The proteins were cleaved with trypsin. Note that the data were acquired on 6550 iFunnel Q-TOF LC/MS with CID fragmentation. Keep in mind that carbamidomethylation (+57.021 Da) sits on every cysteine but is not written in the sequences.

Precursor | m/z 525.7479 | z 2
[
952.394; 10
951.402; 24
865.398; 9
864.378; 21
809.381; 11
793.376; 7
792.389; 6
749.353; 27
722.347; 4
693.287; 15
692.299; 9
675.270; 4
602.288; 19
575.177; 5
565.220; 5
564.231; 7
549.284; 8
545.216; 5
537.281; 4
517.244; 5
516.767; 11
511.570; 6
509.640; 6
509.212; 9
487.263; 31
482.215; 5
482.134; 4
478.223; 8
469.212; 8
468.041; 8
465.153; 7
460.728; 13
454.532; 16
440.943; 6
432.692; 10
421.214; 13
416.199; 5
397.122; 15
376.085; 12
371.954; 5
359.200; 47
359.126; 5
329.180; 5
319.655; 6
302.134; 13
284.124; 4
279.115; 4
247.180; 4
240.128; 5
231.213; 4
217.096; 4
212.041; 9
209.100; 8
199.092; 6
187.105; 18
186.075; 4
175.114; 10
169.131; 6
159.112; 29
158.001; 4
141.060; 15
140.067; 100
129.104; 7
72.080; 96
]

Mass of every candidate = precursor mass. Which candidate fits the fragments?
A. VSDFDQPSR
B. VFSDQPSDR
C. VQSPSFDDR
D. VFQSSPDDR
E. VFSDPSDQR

Which one? A, VSDFDQPSR.

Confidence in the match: high
Peaks accounted for: 72.080 = immonium V | 159.112 = a_2 | 187.105 = b_2 | 284.124 = b_3-H2O | 302.134 = b_3 | 359.200 = y_3 | 432.692 = y_7^2+ | 487.263 = y_4 | 564.231 = b_5 | 602.288 = y_5 | 675.270 = b_6-NH3 | 692.299 = b_6 | 749.353 = y_6 | 864.378 = y_7 | 951.402 = y_8